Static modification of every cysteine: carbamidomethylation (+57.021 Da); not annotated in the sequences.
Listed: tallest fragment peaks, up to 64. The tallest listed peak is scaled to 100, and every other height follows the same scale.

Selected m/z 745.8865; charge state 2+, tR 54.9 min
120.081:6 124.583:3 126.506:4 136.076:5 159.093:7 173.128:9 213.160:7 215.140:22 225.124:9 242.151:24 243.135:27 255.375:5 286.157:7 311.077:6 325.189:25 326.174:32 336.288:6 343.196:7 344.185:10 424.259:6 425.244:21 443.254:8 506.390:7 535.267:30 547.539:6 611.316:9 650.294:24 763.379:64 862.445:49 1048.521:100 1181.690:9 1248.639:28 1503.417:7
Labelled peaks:
- y4, 535.267
- y5, 650.294
- y6, 763.379
- y7, 862.445
- y8, 1048.521
- y10, 1248.639
- b2, 243.135
- b3, 344.185
- b4, 443.254
- b2-H2O, 225.124
- b3-H2O, 326.174
- b4-H2O, 425.244
- b5-H2O, 611.316
- a2, 215.140
- internal VL, 213.160
- internal VW, 286.157
- imm W, 159.093
Likeliest peptide: IQ[Deamidated]TVWVLDSWSR
Confidence: fairly confident, 95%
Elemental formula: C69H103N17O20; Theoretical neutral mass: 1489.7565 Da; Precursor mass error: +1.3 ppm; Intensity explained: 77%; Cleavages seen: 7 of 11; Species: Homo sapiens

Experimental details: Organism of origin: Homo sapiens. The digest was prepared with trypsin. For these spectra the fragmentation method was HCD.